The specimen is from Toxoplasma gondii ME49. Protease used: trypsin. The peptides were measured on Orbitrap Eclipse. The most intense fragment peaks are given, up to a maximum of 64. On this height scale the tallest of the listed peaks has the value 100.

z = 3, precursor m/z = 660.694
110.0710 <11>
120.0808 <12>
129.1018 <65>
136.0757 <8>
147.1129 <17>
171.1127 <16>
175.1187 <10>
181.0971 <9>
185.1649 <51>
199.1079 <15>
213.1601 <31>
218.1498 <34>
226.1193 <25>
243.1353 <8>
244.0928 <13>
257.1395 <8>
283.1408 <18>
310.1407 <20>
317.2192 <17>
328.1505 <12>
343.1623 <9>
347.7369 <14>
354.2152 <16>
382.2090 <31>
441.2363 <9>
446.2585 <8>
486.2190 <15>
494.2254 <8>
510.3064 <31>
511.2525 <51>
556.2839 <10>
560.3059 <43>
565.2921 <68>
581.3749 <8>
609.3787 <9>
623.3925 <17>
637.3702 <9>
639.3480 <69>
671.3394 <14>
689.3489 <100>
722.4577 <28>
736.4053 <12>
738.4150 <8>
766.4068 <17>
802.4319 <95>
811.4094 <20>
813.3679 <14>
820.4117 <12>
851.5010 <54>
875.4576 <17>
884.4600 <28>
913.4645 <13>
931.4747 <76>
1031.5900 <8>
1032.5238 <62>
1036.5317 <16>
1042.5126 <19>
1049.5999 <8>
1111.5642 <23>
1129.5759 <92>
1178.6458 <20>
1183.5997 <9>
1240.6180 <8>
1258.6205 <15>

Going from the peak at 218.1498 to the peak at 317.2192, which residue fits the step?
Here the gap is 99.0694, a match for valine (V) with its residue mass of 99.0684.

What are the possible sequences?
IVKPQGVEPTEIENEVAK
Estimated confidence: 0.99
Next best: none close

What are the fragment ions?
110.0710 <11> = ?
120.0808 <12> = ?
129.1018 <65> = y1-18
136.0757 <8> = ?
147.1129 <17> = y1
171.1127 <16> = int(VA)
175.1187 <10> = ?
181.0971 <9> = int(PT-18)
185.1649 <51> = a2
199.1079 <15> = int(PT)
213.1601 <31> = b2
218.1498 <34> = y2
226.1193 <25> = int(PQ)
243.1353 <8> = int(EI)
244.0928 <13> = int(EN)
257.1395 <8> = ?
283.1408 <18> = int(PQG)
310.1407 <20> = int(EPT-18)
317.2192 <17> = y3
328.1505 <12> = int(EPT)
343.1623 <9> = int(NEV)
347.7369 <14> = ?
354.2152 <16> = int(KPQ)
382.2090 <31> = int(PQGV)
441.2363 <9> = int(PTEI)
446.2585 <8> = y4
486.2190 <15> = int(EIEN)
494.2254 <8> = ?
510.3064 <31> = ?
511.2525 <51> = int(PQGVE)
556.2839 <10> = y10-18^2+
560.3059 <43> = y5
565.2921 <68> = y10^2+
581.3749 <8> = ?
609.3787 <9> = ?
623.3925 <17> = b6
637.3702 <9> = ?
639.3480 <69> = ?
671.3394 <14> = y6-18
689.3489 <100> = y6
722.4577 <28> = b7
736.4053 <12> = ?
738.4150 <8> = ?
766.4068 <17> = ?
802.4319 <95> = y7
811.4094 <20> = y15-18^2+
813.3679 <14> = ?
820.4117 <12> = y15^2+
851.5010 <54> = b8
875.4576 <17> = y16-18^2+
884.4600 <28> = y16^2+
913.4645 <13> = y8-18
931.4747 <76> = y8
1031.5900 <8> = b10-18
1032.5238 <62> = y9
1036.5317 <16> = ?
1042.5126 <19> = ?
1049.5999 <8> = b10
1111.5642 <23> = y10-18
1129.5759 <92> = y10
1178.6458 <20> = b11
1183.5997 <9> = ?
1240.6180 <8> = y11-18
1258.6205 <15> = y11

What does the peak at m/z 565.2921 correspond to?
Identity of m/z 565.2921: y10^2+ - the last 10 residues (PTEIENEVAK), charge 2+.

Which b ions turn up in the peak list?
b2, b6, b7, b8, b10 and b11.

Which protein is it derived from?
40S ribosomal protein S7 (RPS7, A0A125YZ19), residues 8 to 25.

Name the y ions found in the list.
y1, y2, y3, y4, y5, y6, y7, y8, y9, y10, y11, y15 and y16.